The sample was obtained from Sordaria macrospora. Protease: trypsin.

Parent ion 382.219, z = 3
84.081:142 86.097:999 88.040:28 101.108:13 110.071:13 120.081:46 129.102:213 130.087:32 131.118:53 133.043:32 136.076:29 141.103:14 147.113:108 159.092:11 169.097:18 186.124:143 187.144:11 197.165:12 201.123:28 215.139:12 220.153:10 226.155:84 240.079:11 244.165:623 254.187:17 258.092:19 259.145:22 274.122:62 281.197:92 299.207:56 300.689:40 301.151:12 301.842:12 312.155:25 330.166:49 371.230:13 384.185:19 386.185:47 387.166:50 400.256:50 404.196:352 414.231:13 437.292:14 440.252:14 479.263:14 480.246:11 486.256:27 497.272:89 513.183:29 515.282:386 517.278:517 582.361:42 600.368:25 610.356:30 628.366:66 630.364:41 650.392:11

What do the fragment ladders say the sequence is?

The precursor, m/z 382.219 with charge state 3+, has neutral mass 1143.635 Da.

With water plus a proton (19.018) as the starting point, the y ladder from the C-terminus reads:
y1 147.113: +128.095 = K
y2 244.165: +97.052 = P
y3 404.196: +160.031 = C(+57.02)
y4 517.278: +113.082 = L/I
y5 630.364: +113.086 = L/I
Gap between the last y ion and the whole peptide (MH+): 514.28 = a gap, not read here

b ladder from the N-terminus, baseline proton = 1.007:
b2 186.124: +185.117 = a gap that could be G + K
b3 299.207: +113.083 = L/I
b4 400.256: +101.049 = T
b5 515.282: +115.026 = D
b6 628.366: +113.084 = L/I

That gives [185.117]LTDLLC(+57.02)PK; these steps do not settle the rest. L = Leu or Ile.

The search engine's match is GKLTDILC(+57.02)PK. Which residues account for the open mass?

185.117 Da is GK, whose residues add up to 185.116.
The peptide's calculated mass is 1143.632 Da.

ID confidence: 99%
Annotation:
- imm(K-NH3), 84.081
- imm(L/I), 86.097
- imm(D), 88.040
- imm(K), 101.108
- y1-H2O, 129.102
- y1-NH3, 130.087
- imm(C(cam)), 133.043
- b3-H2O^2+, 141.103
- y1, 147.113
- b2-NH3, 169.097
- b2, 186.124
- internal LT-CO, 187.144
- internal LT, 215.139
- y2-H2O, 226.155
- y2, 244.165
- internal C(+57.02)P, 258.092
- y4^2+, 259.145
- internal LC(+57.02), 274.122
- b3-H2O, 281.197
- b3, 299.207
- internal LTD-H2O, 312.155
- internal LTD, 330.166
- b7^2+, 371.230
- y3-H2O, 386.185
- y3-NH3, 387.166
- b4, 400.256
- y3, 404.196
- b5-H2O, 497.272
- b5, 515.282
- y4, 517.278
- a6, 600.368
- b6-H2O, 610.356
- b6, 628.366
- y5, 630.364